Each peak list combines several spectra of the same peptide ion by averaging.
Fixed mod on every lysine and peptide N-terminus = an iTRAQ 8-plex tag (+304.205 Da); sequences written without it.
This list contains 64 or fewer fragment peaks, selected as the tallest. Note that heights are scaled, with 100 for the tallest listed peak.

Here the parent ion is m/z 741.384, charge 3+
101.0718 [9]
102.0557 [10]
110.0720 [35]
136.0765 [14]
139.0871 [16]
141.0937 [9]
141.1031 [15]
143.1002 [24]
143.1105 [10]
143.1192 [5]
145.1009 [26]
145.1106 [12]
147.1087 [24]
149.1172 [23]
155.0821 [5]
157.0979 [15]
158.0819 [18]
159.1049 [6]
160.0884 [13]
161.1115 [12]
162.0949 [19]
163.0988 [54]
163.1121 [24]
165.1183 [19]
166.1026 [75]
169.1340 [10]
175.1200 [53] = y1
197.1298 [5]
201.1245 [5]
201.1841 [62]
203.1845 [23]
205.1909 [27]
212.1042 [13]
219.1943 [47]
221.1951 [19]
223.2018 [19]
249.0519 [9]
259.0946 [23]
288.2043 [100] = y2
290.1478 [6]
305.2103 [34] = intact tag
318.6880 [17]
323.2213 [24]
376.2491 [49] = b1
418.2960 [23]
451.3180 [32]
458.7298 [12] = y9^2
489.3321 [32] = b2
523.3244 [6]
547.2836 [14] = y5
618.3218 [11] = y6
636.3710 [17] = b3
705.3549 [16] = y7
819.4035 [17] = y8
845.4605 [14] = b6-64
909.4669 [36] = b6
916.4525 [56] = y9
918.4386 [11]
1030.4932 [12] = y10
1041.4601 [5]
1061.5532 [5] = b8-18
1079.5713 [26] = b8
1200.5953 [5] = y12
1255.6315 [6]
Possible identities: {"AIM(ox)ASDLGLNPNSAGSDIR": 0.99}
PTMs: oxidation on M3
Calculated mass: 2221.1316 Da
Explained intensity: 37%
Protein match: Ribosome-recycling factor (frr, P0A805)
Residues: 81-99
Species: Escherichia coli
Order not fixed by the main ion series: A4-D6, G15-D17

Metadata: Biological source: Escherichia coli. Ion dissociation was performed by HCD.